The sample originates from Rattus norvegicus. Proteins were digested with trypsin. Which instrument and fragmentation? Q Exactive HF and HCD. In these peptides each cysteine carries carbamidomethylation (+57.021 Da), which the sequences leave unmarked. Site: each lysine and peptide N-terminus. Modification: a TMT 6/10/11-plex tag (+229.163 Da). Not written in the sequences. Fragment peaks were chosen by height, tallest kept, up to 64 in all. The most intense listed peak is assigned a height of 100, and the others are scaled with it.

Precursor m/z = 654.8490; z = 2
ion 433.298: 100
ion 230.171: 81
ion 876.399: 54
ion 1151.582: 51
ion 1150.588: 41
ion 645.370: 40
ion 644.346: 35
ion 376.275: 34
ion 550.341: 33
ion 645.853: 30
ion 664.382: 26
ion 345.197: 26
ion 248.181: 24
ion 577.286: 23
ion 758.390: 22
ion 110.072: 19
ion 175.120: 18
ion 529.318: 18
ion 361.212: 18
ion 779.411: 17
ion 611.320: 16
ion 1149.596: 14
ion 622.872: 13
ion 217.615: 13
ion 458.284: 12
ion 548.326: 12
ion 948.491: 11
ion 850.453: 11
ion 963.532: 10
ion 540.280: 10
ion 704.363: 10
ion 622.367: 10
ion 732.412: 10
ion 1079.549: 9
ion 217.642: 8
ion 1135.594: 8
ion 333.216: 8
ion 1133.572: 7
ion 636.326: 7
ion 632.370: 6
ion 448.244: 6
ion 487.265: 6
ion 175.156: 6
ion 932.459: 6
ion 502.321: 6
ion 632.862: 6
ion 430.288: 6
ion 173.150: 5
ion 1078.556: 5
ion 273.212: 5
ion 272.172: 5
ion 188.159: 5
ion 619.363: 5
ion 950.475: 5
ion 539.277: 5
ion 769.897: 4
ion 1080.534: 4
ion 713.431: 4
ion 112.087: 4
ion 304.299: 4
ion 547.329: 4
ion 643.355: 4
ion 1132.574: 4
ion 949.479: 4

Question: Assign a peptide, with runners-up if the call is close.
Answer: MSESPN[Deamidated]GK
Match confidence: almost certain
Other possibilities: n/a

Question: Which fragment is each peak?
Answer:
  376.275 y1
  433.298 y2
  548.326 y3
  732.412 y5
  948.491 y7
  361.212 b1
  448.244 b2
  577.286 b3
  876.399 b6
  333.216 a1
  230.171 whole tag

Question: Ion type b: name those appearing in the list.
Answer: b1, b2, b3 and b6.

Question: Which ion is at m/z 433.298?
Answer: What appears at m/z 433.298 is y2, namely the last 2 residues (GK), charge 1+.

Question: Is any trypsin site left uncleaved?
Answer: No missed cleavages.

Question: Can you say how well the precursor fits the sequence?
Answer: We calculate m/z 654.8471, so the error is +2.9 ppm.